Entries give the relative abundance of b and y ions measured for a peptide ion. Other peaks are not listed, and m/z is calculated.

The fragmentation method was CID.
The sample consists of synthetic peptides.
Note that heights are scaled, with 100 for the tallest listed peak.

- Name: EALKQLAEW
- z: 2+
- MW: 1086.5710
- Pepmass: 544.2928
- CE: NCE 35
n,m/e,norm. int. (%),label
1,201.087,8,b2
2,205.097,100,y1
3,314.171,5,b3
4,334.140,39,y2
5,342.208,1,b6++
6,377.727,1,b7++
7,405.177,48,y3
8,442.248,10,b8++
9,442.266,10,b4
10,444.253,4,y7++
11,479.771,1,y8++
12,518.261,11,y4
13,570.325,8,b5
14,646.320,24,y5
15,683.409,27,b6
16,754.446,39,b7
17,774.414,22,y6
18,883.488,95,b8
19,887.499,10,y7
20,958.536,1,y8

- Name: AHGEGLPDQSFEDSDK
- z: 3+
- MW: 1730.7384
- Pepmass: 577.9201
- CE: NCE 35
n,m/e,norm. int. (%),label
1,175.090,1,y3++
2,209.103,3,b2
3,232.603,1,y4++
4,262.140,1,y2
5,266.125,7,b3
6,283.140,2,b6++
7,297.124,1,y5++
8,331.666,2,b7++
9,349.172,7,y3
10,370.659,7,y6++
11,389.180,5,b8++
12,395.167,1,b4
13,414.175,15,y7++
14,452.189,6,b5
15,453.209,28,b9++
16,464.199,16,y4
17,496.725,40,b10++
18,535.717,1,y9++
19,565.273,100,b6
20,570.259,20,b11++
21,584.244,7,y10++
22,593.241,22,y5
23,634.781,23,b12++
24,640.786,2,y11++
25,669.296,2,y12++
26,692.294,5,b13++
27,735.810,4,b14++
28,740.310,46,y6
29,762.328,1,y14++
30,777.353,8,b8
31,793.324,6,b15++
32,827.342,39,y7
33,905.411,5,b9
34,955.400,7,y8
35,992.443,2,b10
36,1070.427,5,y9
37,1167.480,2,y10

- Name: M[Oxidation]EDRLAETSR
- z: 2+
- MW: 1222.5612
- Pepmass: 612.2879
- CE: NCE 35
n,m/e,norm. int. (%),label
1,175.119,2,y1
2,262.151,2,y2
3,277.085,1,b2
4,282.143,1,y5++
5,331.152,1,b5++
6,338.685,1,y6++
7,363.199,29,y3
8,392.112,1,b3
9,416.735,71,y7++
10,431.192,1,b7++
11,474.249,100,y8++
12,481.716,1,b8++
13,492.241,5,y4
14,525.232,1,b9++
15,538.770,2,y9++
16,548.213,5,b4
17,563.278,14,y5
18,661.297,2,b5
19,676.362,11,y6
20,732.334,4,b6
21,832.464,1,y7
22,861.377,23,b7
23,947.490,1,y8
24,962.425,3,b8
25,1049.457,5,b9
26,1076.533,1,y9

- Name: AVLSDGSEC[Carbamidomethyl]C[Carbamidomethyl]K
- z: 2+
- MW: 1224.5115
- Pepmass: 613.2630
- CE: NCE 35
n,m/e,norm. int. (%),label
1,284.197,9,b3
2,307.143,4,y2
3,342.128,1,y5++
4,371.229,5,b4
5,428.152,1,y7++
6,467.174,10,y3
7,471.668,2,y8++
8,486.256,10,b5
9,528.210,100,y9++
10,543.277,2,b6
11,577.744,3,y10++
12,596.217,9,y4
13,630.309,2,b7
14,683.249,6,y5
15,740.270,26,y6
16,759.352,5,b8
17,855.297,24,y7
18,919.383,3,b9
19,942.329,53,y8
20,1055.413,25,y9
21,1079.413,5,b10
22,1154.482,1,y10

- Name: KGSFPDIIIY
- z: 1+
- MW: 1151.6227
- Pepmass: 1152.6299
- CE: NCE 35
n,m/e,norm. int. (%),label
1,408.249,1,y3
2,420.224,3,b4
3,517.277,1,b5
4,521.333,1,y4
5,632.304,22,b6
6,636.360,1,y5
7,733.413,10,y6
8,745.388,31,b7
9,858.472,67,b8
10,880.482,4,y7
11,967.513,1,y8
12,971.556,100,b9
13,1024.535,3,y9

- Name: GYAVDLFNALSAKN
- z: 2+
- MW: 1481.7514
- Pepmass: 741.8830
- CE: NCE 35
n,m/e,norm. int. (%),label
1,221.092,2,b2
2,261.156,17,y2
3,292.129,18,b3
4,332.193,8,y3
5,359.198,1,y7++
6,391.198,16,b4
7,419.225,50,y4
8,489.274,1,y9++
9,506.225,9,b5
10,532.309,17,y5
11,596.322,8,y11++
12,603.346,16,y6
13,619.309,48,b6
14,631.841,7,y12++
15,675.856,75,b13++
16,713.372,5,y13++
17,717.389,36,y7
18,766.377,47,b7
19,864.457,55,y8
20,880.420,15,b8
21,951.457,22,b9
22,977.541,21,y9
23,1064.541,100,b10
24,1092.568,72,y10
25,1151.573,25,b11
26,1191.637,19,y11
27,1222.610,83,b12
28,1262.674,9,y12
29,1350.705,27,b13

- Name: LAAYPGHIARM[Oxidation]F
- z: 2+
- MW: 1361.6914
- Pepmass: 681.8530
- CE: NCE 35
n,m/e,norm. int. (%),label
1,256.166,12,b3
2,313.122,1,y2
3,395.705,4,y6++
4,412.227,1,b8++
5,419.229,5,b4
6,424.216,2,y7++
7,447.745,1,b9++
8,469.223,4,y3
9,472.742,42,y8++
10,516.282,2,b5
11,525.796,3,b10++
12,540.260,13,y4
13,554.274,17,y9++
14,573.303,1,b6
15,589.792,17,y10++
16,599.313,13,b11++
17,625.311,8,y11++
18,653.344,11,y5
19,710.362,5,b7
20,790.403,5,y6
21,823.446,8,b8
22,847.424,7,y7
23,894.483,4,b9
24,944.477,100,y8
25,1050.584,2,b10
26,1107.540,4,y9
27,1178.578,3,y10
28,1197.620,1,b11
29,1249.615,1,y11

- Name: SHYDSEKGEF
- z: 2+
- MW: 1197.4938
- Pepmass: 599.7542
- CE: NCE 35
n,m/e,norm. int. (%),label
1,225.098,61,b2
2,295.129,1,y2
3,295.614,1,b5++
4,305.148,1,y5++
5,348.664,1,y6++
6,352.150,3,y3
7,360.135,1,b6++
8,388.162,30,b3
9,406.177,1,y7++
10,424.183,2,b7++
11,452.693,3,b8++
12,480.245,10,y4
13,487.709,1,y8++
14,503.188,23,b4
15,517.215,66,b9++
16,556.238,27,y9++
17,609.288,3,y5
18,696.320,21,y6
19,719.263,12,b6
20,811.347,41,y7
21,847.358,16,b7
22,904.380,4,b8
23,974.410,100,y8
24,1033.422,7,b9
25,1111.469,1,y9

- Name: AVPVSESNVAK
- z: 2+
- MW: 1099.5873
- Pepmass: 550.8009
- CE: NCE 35
n,m/e,norm. int. (%),label
1,147.113,1,y1
2,171.113,1,b2
3,218.150,1,y2
4,268.166,1,b3
5,317.218,1,y3
6,324.172,1,y6++
7,367.234,1,b4
8,417.222,1,y8++
9,431.261,1,y4
10,454.266,1,b5
11,465.748,100,y9++
12,515.282,1,y10++
13,518.293,1,y5
14,583.309,1,b6
15,647.336,1,y6
16,670.341,1,b7
17,734.368,3,y7
18,784.384,1,b8
19,833.436,1,y8
20,883.452,1,b9
21,930.489,7,y9
22,954.489,1,b10

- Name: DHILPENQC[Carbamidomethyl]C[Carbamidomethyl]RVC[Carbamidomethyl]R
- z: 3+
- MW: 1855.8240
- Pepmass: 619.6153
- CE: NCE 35
n,m/e,norm. int. (%),label
1,175.119,1,y1
2,240.134,2,b4++
3,253.093,28,b2
4,288.661,1,b5++
5,335.150,1,y2
6,353.182,1,b6++
7,366.177,30,b3
8,375.679,1,y5++
9,410.203,1,b7++
10,434.218,1,y3
11,455.694,2,y6++
12,474.233,1,b8++
13,479.261,13,b4
14,519.723,2,y7++
15,554.248,1,b9++
16,576.314,3,b5
17,576.745,12,y8++
18,634.263,1,b10++
19,641.266,2,y9++
20,689.792,100,y10++
21,705.357,2,b6
22,712.314,2,b11++
23,746.334,94,y11++
24,750.350,1,y5
25,761.848,1,b12++
26,802.876,87,y12++
27,819.400,2,b7
28,841.863,2,b13++
29,910.380,3,y6
30,947.458,1,b8
31,1038.439,1,y7